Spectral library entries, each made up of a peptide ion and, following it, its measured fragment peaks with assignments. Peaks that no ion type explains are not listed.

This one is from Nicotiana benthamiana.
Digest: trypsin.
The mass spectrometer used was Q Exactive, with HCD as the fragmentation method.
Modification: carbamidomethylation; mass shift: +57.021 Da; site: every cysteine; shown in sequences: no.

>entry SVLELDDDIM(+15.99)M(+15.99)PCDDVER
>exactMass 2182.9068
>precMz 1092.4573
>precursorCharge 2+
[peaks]
#1 moz = 159.113, intensity = 11.4, id = a2
#2 moz = 175.119, intensity = 10.2, id = y1
#3 moz = 187.107, intensity = 22.4, id = b2
#4 moz = 243.134, intensity = 21.9, id = internal LE
#5 moz = 300.191, intensity = 16.9, id = b3
#6 moz = 304.160, intensity = 8.2, id = y2
#7 moz = 403.228, intensity = 9.9, id = y3
#8 moz = 411.223, intensity = 10.8, id = b4-H2O
#9 moz = 429.232, intensity = 21.5, id = b4
#10 moz = 518.258, intensity = 12.9, id = y4
#11 moz = 633.281, intensity = 8.6, id = y5
#12 moz = 887.396, intensity = 7.9, id = b8
#13 moz = 890.364, intensity = 100.0, id = y7
#14 moz = 973.399, intensity = 9.4, id = y8-CH4SO
#15 moz = 1037.400, intensity = 22.4, id = y8
#16 moz = 1120.438, intensity = 23.2, id = y9-CH4SO
#17 moz = 1184.435, intensity = 29.1, id = y9
#18 moz = 1233.522, intensity = 8.0, id = y10-CH4SO
#19 moz = 1297.522, intensity = 8.7, id = y10
#20 moz = 1412.556, intensity = 10.0, id = y11
#21 moz = 1463.581, intensity = 7.4, id = y12-CH4SO
#22 moz = 1464.581, intensity = 8.4, id = y12-CH4SO isotope
#23 moz = 1527.568, intensity = 10.9, id = y12
#24 moz = 1578.603, intensity = 16.3, id = y13-CH4SO
#25 moz = 1642.590, intensity = 22.9, id = y13
#26 moz = 1755.694, intensity = 11.1, id = y14
$$$$
Chance of being right: 99%

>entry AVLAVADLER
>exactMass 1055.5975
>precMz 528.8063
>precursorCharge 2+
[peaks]
#1 moz = 157.133, intensity = 17.6, id = internal LA-CO
#2 moz = 171.112, intensity = 58.9, id = b2
#3 moz = 175.119, intensity = 22.1, id = y1
#4 moz = 185.128, intensity = 23.4, id = internal LA
#5 moz = 185.164, intensity = 8.2, id = internal VL-CO
#6 moz = 213.159, intensity = 3.5, id = internal VL
#7 moz = 242.150, intensity = 5.1, id = internal AVA
#8 moz = 284.196, intensity = 35.2, id = b3
#9 moz = 327.237, intensity = 6.6, id = a4
#10 moz = 355.233, intensity = 18.1, id = b4
#11 moz = 417.245, intensity = 24.1, id = y3
#12 moz = 532.271, intensity = 18.5, id = y4
#13 moz = 603.308, intensity = 65.4, id = y5
#14 moz = 702.376, intensity = 80.8, id = y6
#15 moz = 773.413, intensity = 100.0, id = y7
#16 moz = 886.497, intensity = 70.3, id = y8
$$$$
Chance of being right: 99%

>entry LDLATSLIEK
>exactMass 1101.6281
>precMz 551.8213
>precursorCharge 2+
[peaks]
#1 moz = 157.133, intensity = 21.2, id = internal LA-CO
#2 moz = 185.128, intensity = 13.7, id = internal LA
#3 moz = 201.123, intensity = 51.9, id = a2
#4 moz = 215.138, intensity = 9.8, id = internal IE-CO
#5 moz = 229.118, intensity = 73.1, id = b2
#6 moz = 243.133, intensity = 11.5, id = internal IE
#7 moz = 258.144, intensity = 14.1, id = y2-H2O
#8 moz = 276.155, intensity = 19.6, id = y2
#9 moz = 342.201, intensity = 23.9, id = b3
#10 moz = 371.230, intensity = 12.8, id = y3-H2O
#11 moz = 373.210, intensity = 11.7, id = internal LATS
#12 moz = 389.239, intensity = 22.3, id = y3
#13 moz = 486.274, intensity = 14.9, id = y9-H2O 2+
#14 moz = 502.322, intensity = 13.1, id = y4
#15 moz = 589.355, intensity = 23.6, id = y5
#16 moz = 690.402, intensity = 100.0, id = y6
#17 moz = 743.432, intensity = 8.6, id = y7-H2O
#18 moz = 761.439, intensity = 96.1, id = y7
#19 moz = 874.522, intensity = 66.6, id = y8
#20 moz = 989.549, intensity = 46.0, id = y9
$$$$
Chance of being right: 99%

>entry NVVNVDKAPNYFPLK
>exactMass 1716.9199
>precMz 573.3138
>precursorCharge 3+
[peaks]
#1 moz = 186.124, intensity = 100.0, id = a2
#2 moz = 214.119, intensity = 60.1, id = b2
#3 moz = 260.196, intensity = 23.3, id = y2
#4 moz = 313.186, intensity = 11.2, id = b3
#5 moz = 357.249, intensity = 36.3, id = y3
#6 moz = 703.370, intensity = 15.2, id = y12 2+
#7 moz = 752.917, intensity = 20.0, id = y13 2+
#8 moz = 753.413, intensity = 20.7, id = y13 2+ isotope
#9 moz = 878.484, intensity = 45.7, id = y7
#10 moz = 949.520, intensity = 21.0, id = y8
#11 moz = 1192.645, intensity = 20.9, id = y10
$$$$
Chance of being right: 99%